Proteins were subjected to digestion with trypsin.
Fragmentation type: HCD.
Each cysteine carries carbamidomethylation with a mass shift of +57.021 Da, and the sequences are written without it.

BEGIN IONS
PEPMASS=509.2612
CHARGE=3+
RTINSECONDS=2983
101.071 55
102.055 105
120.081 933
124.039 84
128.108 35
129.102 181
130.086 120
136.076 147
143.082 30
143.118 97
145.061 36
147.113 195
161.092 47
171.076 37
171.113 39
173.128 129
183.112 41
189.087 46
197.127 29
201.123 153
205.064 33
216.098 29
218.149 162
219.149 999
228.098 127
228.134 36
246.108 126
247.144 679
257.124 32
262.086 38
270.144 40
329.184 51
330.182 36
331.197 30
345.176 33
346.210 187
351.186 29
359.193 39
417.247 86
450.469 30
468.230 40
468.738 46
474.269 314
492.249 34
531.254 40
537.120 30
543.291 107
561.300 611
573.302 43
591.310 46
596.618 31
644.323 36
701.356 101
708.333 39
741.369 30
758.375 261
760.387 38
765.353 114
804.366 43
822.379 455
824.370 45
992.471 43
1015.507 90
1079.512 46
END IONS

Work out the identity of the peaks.
147.113  y1
218.149  y2
417.247  y4
474.269  y5
561.300  y6
708.333  y7
765.353  y8
822.379  y9
468.230  y10^2
992.471  y11
1079.512  y12
247.144  b2
346.210  b3
591.310  b6
129.102  y1-H2O
130.086  y1-NH3
201.123  y2-NH3
329.184  y3-NH3
543.291  y6-H2O
701.356  y8-CH4SO
758.375  y9-CH4SO
804.366  y9-H2O
1015.507  y12-CH4SO
531.254  y12-H2O^2
573.302  b6-H2O
219.149  a2
143.118  internal GL-CO
145.061  internal SG
161.092  internal TS-CO
171.076  internal TS-H2O
171.113  internal GL
189.087  internal TS
205.064  internal GM[+15.9949]
216.098  internal SGA
228.098  internal TSG-H2O
228.134  internal GLG
246.108  internal TSG
257.124  internal GAQ
262.086  internal GGM[+15.9949]
345.176  internal VTSG
359.193  internal TSGL
101.071  immonium Q
120.081  immonium F

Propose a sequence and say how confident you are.
VFVTSGLGGM[+15.9949]SGAQAK (prob. 99%)

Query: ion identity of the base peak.
m/z 219.149 is labelled a2, which refers to the first 2 residues (VF), charge 1+, minus CO.

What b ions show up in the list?
b2, b3 and b6.

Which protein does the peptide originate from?
Urocanate hydratase (UROC1, Q96N76), residues 243 to 258.

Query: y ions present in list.
y1, y2, y4, y5, y6, y7, y8, y9, y10, y11 and y12.